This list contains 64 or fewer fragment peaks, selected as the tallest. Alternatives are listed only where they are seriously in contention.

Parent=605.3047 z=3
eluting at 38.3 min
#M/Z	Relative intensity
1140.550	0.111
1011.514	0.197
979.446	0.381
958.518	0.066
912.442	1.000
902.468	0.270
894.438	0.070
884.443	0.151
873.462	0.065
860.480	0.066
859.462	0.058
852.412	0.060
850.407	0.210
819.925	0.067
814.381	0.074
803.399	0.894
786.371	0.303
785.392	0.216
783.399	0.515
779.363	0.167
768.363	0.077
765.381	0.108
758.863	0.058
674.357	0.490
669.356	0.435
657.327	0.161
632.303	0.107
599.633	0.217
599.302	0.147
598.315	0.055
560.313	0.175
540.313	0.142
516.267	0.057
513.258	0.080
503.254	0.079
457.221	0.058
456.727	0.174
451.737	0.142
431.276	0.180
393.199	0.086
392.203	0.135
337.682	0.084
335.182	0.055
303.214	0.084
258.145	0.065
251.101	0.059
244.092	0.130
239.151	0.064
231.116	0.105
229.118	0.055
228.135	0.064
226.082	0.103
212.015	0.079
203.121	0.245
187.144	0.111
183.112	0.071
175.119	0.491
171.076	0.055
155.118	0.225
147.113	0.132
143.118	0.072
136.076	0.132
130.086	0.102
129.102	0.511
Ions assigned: 912.442 = b7, 803.399 = y6, 783.399 = b6, 175.119 = y1, 674.357 = y5, 669.356 = b5, 786.371 = y6-NH3, 902.468 = y7, 599.633 = precursor-NH3^3, 785.392 = y6-H2O, 1011.514 = b8, 431.276 = y3, 560.313 = y4, 456.727 = b7^2, 657.327 = y5-NH3, 884.443 = a7, 599.302 = precursor-H2O^3, 451.737 = y7^2, 540.313 = b4, 392.203 = b6^2, 244.092 = internal EN, 1140.550 = b9, 765.381 = b6-H2O, 226.082 = internal EN-H2O, 393.199 = y6-H2O^2, 337.682 = y5^2, 303.214 = y2, 894.438 = b7-H2O, 758.863 = y12^2, 229.118 = internal EV, 335.182 = b5^2
Suggested sequence: [Acetyl]-VRELENEVENEQKR
Reliability: moderate, 70%

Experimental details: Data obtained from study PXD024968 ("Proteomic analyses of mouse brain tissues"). The sample is from Mus musculus. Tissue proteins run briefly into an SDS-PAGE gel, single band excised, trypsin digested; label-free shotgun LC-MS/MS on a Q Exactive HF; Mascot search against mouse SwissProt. The enzyme used for digestion was trypsin. Instrument = Q Exactive HF; fragmentation = HCD.